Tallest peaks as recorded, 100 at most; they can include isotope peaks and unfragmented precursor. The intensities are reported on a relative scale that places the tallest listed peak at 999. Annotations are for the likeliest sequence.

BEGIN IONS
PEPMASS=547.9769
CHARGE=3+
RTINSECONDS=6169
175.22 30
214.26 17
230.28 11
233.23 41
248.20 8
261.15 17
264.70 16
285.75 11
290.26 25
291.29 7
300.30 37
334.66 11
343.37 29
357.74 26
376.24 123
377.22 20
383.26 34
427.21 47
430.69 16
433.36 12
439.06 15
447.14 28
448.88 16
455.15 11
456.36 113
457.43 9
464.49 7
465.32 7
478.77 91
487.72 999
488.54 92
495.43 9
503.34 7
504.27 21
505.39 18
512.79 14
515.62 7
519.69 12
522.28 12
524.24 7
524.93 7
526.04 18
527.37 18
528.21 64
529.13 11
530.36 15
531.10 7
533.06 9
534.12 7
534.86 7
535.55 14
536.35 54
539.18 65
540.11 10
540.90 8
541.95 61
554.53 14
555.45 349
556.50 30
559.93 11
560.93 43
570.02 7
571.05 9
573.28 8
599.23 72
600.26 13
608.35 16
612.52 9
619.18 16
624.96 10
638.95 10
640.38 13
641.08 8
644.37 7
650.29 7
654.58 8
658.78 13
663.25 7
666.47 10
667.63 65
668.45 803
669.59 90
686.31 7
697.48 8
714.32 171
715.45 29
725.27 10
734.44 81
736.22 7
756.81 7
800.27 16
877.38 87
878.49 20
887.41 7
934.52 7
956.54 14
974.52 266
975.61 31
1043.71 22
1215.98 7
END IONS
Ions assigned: 175.22 [y1 +R] | 290.26 [y2 +D] | 427.21 [y3 +H] | 528.21 [y4 +T] | 599.23 [y5 +A] | 300.30 [y5 2+] | 714.32 [y6 +D] | 357.74 [y6 2+] | 877.38 [y7 +Y] | 974.52 [y8 +P] | 487.72 [y8 2+] | 343.37 [b1 +(+229.16)-I] | 456.36 [b2 +L] | 555.45 [b3 +V] | 668.45 [b4 +I] | 383.26 [b5 2+ +P] | 1043.71 [b7 +YD] | 734.44 [b11 2+] | 478.77 [y8-H2O 2+] | 541.95 [precursor-H2O 3+] | 457.43 [b2 isotope] | 529.13 [y4 isotope] | 556.50 [b3 isotope] | 600.26 [y5 isotope] | 669.59 [b4 isotope] | 715.45 [y6 isotope] | 878.49 [y7 isotope] | 975.61 [y8 isotope]
Hits:
  (+229.16)-ILVIPYDATHDR (confident)
PTMs: a TMT 6/10/11-plex tag on the N-terminus; Theoretical neutral mass: 1640.9089 Da; Cleavages seen: 11 of 11; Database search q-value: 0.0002; Protein: folate gamma-glutamyl hydrolase (PAPYR_10530, A0ABQ8UBF3); Location: 59-70; Organism: Paratrimastix pyriformis; Neutral mass: 1640.909 Da

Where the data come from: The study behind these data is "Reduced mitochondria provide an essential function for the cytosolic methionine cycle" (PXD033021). Origin (species): Paratrimastix pyriformis. Sample details: material: cells; tmt channels: differential centrifugation subcellular fractions (LOPIT). The digesting enzyme was trypsin. Fragment spectra were generated by CID and measured on Orbitrap Fusion. Fragment m/z values are accurate only to about 0.5.